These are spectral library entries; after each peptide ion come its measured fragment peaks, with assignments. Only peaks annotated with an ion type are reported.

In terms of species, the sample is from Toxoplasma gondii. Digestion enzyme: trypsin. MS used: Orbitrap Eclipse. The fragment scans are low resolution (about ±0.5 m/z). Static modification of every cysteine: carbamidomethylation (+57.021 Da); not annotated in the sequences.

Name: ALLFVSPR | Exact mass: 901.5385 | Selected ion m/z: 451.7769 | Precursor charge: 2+
Mass I annotation
86.10 100 L/I immonium
120.12 13 F immonium
157.13 38 a2+ or y1-H2O+
175.12 18 y1+
185.13 37 b2+
255.14 10 y2-NH3+
272.14 8 y2+
298.20 11 b3+
342.24 10 y3-NH3+
359.27 15 y3+
445.30 6 b4+
458.29 28 y4+
459.30 7 y4+ 13C
605.40 53 y5+
606.40 20 y5+ 13C
718.50 39 y6+
719.50 17 y6+ 13C
Confidence in the match: 0.99

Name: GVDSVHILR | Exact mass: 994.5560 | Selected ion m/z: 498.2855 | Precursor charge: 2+
Mass I annotation
86.08 52 L/I immonium
110.03 73 H immonium
129.11 100 a2+
157.08 31 b2+
175.07 39 y1+
244.14 77 a3+
272.12 20 b3+
288.25 12 y2+
401.38 17 y3+
420.51 26 y7++
458.16 13 b5+
489.38 18 parent-H2O++
538.46 69 y4+
539.34 26 y4+ 13C
595.43 13 b6+
724.54 19 y6+
839.56 65 y7+
840.53 34 y7+ 13C
Confidence in the match: 0.99

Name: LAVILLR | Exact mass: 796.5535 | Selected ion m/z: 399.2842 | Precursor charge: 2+
Mass I annotation
72.09 27 V immonium
157.13 26 y1-H2O+ or a2+
175.11 45 y1+
185.15 43 b2+
271.22 18 y2-NH3+
284.27 8 b3+
288.27 100 y2+
401.35 19 y3+
514.42 35 y4+
515.36 12 y4+ 13C
613.51 42 y5+
614.47 14 y5+ 13C
684.54 31 y6+
685.58 12 y6+ 13C
Confidence in the match: 0.98

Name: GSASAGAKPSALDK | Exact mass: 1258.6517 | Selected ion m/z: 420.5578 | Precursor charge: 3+
Mass I annotation
117.00 13 a2+
129.04 100 y1-H2O+
145.07 27 b2+
147.08 22 y1+
198.16 15 b3-H2O+
216.10 9 b3+
262.13 19 y2+
315.99 10 b8++ or y6++
375.33 17 y3+
415.32 14 y8++
444.03 45 y9++
479.42 15 y10++
522.93 50 y11++
533.33 16 y5+
558.61 8 y12++
602.32 9 y13++ or a8+
630.37 88 y6+ or b8+
829.58 13 y8+
Confidence in the match: 0.99